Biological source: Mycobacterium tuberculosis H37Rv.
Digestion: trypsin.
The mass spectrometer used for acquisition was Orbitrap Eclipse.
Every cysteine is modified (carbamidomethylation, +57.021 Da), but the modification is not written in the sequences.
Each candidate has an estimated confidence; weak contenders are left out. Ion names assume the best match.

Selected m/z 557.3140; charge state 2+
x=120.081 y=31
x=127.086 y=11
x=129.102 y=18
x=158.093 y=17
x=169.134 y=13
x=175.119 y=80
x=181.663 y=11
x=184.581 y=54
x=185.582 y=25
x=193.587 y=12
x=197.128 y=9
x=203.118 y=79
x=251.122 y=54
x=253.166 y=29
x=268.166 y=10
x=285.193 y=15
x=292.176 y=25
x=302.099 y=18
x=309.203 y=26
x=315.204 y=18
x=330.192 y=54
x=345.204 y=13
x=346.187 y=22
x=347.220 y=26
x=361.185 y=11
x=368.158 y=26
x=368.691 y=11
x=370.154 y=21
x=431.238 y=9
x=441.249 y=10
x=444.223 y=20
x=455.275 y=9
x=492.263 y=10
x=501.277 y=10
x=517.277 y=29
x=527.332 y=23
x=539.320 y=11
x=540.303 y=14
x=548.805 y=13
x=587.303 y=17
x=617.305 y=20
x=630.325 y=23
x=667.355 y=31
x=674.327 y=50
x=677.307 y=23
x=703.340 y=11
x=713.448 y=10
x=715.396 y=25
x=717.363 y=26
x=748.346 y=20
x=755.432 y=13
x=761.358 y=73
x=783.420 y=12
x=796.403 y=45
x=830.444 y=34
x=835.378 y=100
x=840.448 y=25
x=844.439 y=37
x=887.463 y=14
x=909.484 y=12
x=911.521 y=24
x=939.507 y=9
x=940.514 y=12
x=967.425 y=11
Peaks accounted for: 158.093 y1-NH3, 175.119 y1, 253.166 b2-NH3, 492.263 y9-NH3(2+), 527.332 y5, 548.805 prec-NH3(2+), 587.303 b5, 715.396 y7, 755.432 a7, 783.420 b7, 840.448 b8, 844.439 y8, 911.521 a9, 939.507 b9
Top candidate: LREGMPVGVR
Certainty: 99%
Mods: none | Elemental formula: C47H84N16O13S | Precursor error: +0.9 ppm | Share of listed intensity explained: 21% | Source protein: Large ribosomal subunit protein uL5 (rplE, P9WH83) | Position in protein: 86-95 | Taxon: Mycobacterium tuberculosis | Neutral mass: 1112.613 Da | Stretches of unproven order: L1-R2, G4-M5, P6-V7
Probably co-isolated: ANRLPDELSGGEQQR (3+, m/z 557.28): 431.238 y3, 455.275 b4, 617.305 y5, 667.355 b6, 674.327 y6, 761.358 y7, 796.403 b7, 909.484 b8